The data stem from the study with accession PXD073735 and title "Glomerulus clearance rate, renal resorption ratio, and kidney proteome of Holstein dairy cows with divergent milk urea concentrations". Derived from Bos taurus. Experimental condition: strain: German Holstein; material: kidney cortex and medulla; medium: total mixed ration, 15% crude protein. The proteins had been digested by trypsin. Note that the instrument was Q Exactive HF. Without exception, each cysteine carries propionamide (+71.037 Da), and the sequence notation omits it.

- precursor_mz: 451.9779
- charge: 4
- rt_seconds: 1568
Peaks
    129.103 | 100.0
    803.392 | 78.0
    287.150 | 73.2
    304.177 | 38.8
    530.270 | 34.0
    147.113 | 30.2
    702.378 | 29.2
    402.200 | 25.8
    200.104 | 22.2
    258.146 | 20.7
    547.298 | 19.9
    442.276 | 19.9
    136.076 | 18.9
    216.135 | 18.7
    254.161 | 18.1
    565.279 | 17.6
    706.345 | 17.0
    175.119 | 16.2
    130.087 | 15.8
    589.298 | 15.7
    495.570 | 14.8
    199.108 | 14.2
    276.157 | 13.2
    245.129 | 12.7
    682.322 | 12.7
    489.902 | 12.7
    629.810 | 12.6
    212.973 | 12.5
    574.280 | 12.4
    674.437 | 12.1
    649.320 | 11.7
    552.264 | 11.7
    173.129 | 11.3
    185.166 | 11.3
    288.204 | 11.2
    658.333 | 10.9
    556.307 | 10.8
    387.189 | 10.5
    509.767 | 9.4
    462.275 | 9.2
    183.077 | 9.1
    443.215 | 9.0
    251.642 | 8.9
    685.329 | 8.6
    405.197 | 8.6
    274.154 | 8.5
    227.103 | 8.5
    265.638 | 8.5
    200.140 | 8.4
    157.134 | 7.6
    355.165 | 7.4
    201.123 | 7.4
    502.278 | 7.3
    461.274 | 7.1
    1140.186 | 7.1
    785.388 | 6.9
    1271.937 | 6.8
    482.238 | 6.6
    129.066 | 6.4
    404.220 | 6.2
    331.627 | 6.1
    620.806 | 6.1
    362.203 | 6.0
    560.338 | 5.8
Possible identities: {"FRPEQESKPGPFEEK": 0.99}
Monoisotopic mass: 1803.8792 Da | Error: +1.8 ppm | Matched intensity: 62% | Bonds covered: 11 of 14 | Protein: Large ribosomal subunit protein uL2m (MRPL2, Q2TA12) | Protein's organism: Bos taurus | Precursor neutral mass: 1803.882 Da | Residues whose order the peaks leave open: F1-R2, P3-E4, S7-K8
Ions assigned:
- y1-18, 129.103
- y1-17, 130.087
- y1, 147.113
- PE-28 internal, 199.108
- SK internal, 216.135
- PE internal, 227.103
- PF internal, 245.129
- RP internal, 254.161
- y2-18, 258.146
- b4(2+), 265.638
- y2, 276.157
- b2-17, 287.150
- b2, 304.177
- y3-18, 387.189
- y7(2+), 402.200
- y3, 405.197
- a4, 502.278
- y9(2+), 509.767
- b4, 530.270
- y4, 552.264
- y10-18(2+), 565.279
- y10(2+), 574.280
- y11-17(2+), 629.810
- y5, 649.320
- b5, 658.333
- y6, 706.345
- y7-18, 785.388
- y7, 803.392